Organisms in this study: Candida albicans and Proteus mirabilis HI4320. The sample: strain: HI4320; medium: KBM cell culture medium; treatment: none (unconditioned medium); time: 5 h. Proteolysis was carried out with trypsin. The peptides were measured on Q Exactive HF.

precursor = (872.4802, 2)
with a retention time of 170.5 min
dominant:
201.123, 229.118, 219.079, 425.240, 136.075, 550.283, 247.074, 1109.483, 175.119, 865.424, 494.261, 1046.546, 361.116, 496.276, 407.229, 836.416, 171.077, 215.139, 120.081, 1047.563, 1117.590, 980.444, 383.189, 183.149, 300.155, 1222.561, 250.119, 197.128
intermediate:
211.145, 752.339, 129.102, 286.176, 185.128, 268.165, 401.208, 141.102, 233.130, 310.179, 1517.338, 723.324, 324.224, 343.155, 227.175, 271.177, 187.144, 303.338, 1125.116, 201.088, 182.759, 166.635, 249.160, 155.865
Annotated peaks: y2+ +YK 310.18; y3+ +P 407.23; y4+ +S 494.26; y6+ +ND 723.32; y7+ +L 836.42; y9+ +PI 1046.55; y10+ +A 1117.59; b2+ +DI 229.12; y1-H2O+ 129.10; b4-H2O+ 425.24; b5-H2O+ 496.28; a2+ 201.12; int LTA-H2O 268.17; int LTA 286.18; immonium Y 136.08
Potential peptides:
1. DILTAIAPILNDSPYK, probability 0.99
PTMs: none | Molecular formula: C80H130N18O25 | Calculated mass: 1742.9455 Da | Intensity explained: 39% | Bonds covered: 8 of 15 | Protein: Chemotaxis protein (Motility protein B) (motB, B4EYQ4) | Location: 171-186 | Residues the ladder does not order: D1-I2, L3-I6, P8-I9, N11-D12, Y15-K16
Apparently also in the isolation window: DMNYIEDISDMMLR (2+), giving y1+ 175.12; b2+ 247.07; b3+ 361.12; y4+ 550.28; y6+ 752.34; y7+ 865.42